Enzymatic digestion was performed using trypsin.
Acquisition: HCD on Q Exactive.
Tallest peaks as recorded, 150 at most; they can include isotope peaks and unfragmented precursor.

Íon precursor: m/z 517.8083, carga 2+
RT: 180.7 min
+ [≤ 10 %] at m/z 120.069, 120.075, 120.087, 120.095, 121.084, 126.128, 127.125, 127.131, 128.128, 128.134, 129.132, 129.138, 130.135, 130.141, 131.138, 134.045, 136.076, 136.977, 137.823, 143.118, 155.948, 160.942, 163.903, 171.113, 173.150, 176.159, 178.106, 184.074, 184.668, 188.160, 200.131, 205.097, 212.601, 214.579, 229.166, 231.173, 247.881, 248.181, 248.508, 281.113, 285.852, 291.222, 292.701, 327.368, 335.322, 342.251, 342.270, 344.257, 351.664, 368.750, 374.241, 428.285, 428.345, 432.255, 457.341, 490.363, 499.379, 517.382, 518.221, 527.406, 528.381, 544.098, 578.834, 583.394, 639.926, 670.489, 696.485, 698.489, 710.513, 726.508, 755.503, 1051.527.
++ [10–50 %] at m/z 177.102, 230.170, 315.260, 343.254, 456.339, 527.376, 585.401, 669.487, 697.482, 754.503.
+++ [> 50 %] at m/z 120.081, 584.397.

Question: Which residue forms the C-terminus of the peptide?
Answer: D (aspartate).

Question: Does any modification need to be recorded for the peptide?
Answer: Yes, it carries a TMT 6/10/11-plex tag on the N-terminus.

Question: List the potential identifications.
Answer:
- (+229.16)-ILAGLGFD, 0.99

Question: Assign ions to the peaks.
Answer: Imm-F (120.081), Imm-F 13C (121.084), tag reporter (126.128), tag reporter (127.125), tag reporter (127.131), tag reporter (128.128), tag reporter (128.134), tag reporter (129.132), tag reporter (129.138), tag reporter (130.135), tag reporter (130.141), tag reporter (131.138), y1 (134.045), internal GL-CO (143.118), internal GL (171.113), internal GF-CO (177.102), internal GF-CO 13C (178.106), internal GF (205.097), tag ion (230.170), tag ion 13C (231.173), y2 (281.113), a1 (315.260), b1 (343.254), b1 13C (344.257), a2 (428.345), b2 (456.339), b2 13C (457.341), a3 (499.379), b3 (527.376), b3 13C (528.381), b4 (584.397), b4 13C (585.401), a5 (669.487), a5 13C (670.489), b5 (697.482), b5 13C (698.489), a6 (726.508), b6 (754.503), b6 13C (755.503)

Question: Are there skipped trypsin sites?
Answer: Missed sites: 0.

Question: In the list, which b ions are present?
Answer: b1, b2, b3, b4, b5 and b6.

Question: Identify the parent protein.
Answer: ATP-binding cassette sub-family F member 1 (ABCF1, Q8NE71), residues 434 to 441.

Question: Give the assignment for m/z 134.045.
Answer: m/z 134.045: y1, the last residue (D), charge 1+.